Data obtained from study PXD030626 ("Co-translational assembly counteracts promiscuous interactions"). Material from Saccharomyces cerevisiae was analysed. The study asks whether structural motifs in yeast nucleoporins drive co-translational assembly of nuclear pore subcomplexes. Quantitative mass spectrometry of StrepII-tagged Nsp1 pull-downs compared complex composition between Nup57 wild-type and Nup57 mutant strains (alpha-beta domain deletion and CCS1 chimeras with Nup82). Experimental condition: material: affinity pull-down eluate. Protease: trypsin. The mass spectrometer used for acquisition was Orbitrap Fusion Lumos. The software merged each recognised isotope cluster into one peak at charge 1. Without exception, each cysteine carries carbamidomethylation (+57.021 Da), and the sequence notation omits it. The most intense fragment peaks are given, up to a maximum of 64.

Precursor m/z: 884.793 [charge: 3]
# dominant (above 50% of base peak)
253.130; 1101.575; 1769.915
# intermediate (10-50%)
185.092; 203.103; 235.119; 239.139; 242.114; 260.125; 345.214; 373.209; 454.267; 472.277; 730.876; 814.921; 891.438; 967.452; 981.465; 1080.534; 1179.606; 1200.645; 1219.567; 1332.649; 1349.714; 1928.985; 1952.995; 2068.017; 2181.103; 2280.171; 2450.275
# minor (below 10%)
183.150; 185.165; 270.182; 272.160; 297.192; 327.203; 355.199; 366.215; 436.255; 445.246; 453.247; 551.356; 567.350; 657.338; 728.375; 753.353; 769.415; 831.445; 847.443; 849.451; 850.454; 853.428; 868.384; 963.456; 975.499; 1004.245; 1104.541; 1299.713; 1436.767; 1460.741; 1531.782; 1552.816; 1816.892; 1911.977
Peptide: TTGIVLDSGDGVTHVVPIYAGFSLPH
Confidence in the match: 99%
Modified residues: none; Molecular formula: C121H186N30O37; Matched intensity: 60%; Bond coverage: 17 of 25; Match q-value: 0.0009; Protein: Actin (ACT1, P60010); Protein positions: 148-173; Measured neutral mass: 2651.357 Da; Cleavage: one end was not made by the enzyme; Residues whose order the peaks leave open: S8-V12, P17-I18, G21-F22, P25-H26
Ions assigned:
  253.130 y2
  1101.575 y10
  2181.103 y21
  242.114 b3-H2O
  2280.171 y22
  235.119 y2-H2O
  345.214 a4
  373.209 b4
  260.125 b3
  2068.017 y20
  1952.995 y19
  1200.645 y11
  203.103 b2
  2450.275 y24
  891.438 y8
  472.277 b5
  454.267 b5-H2O
  185.092 b2-H2O
  657.338 y6
  1436.767 y13
  728.375 y7
  1299.713 y12
  453.247 y4
  270.182 internal GIV
  366.215 y3
  355.199 b4-H2O
  272.160 internal TGI
  567.350 b6-H2O
  769.415 y14^2
  445.246 internal PIYA